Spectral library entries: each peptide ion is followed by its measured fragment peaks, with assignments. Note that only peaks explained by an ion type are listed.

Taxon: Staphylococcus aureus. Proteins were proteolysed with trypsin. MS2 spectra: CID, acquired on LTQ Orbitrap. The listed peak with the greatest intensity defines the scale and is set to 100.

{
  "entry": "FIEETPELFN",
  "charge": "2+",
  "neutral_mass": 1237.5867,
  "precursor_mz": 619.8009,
  "data": [[1106.541,100,"b9"],[602.285,95,"b5-H2O"],[720.358,60,"y6"],[610.795,55,"prec-H2O++"],[959.473,51,"b8"],[519.246,51,"b4"],[487.256,46,"internal PELF"],[846.388,31,"b7"],[340.187,25,"internal PEL"],[393.214,23,"y3"],[280.130,22,"y2"],[601.304,13,"y5-H2O"],[261.160,13,"b2"],[849.400,12,"y7"],[390.203,11,"b3"]]
}
ID confidence: confident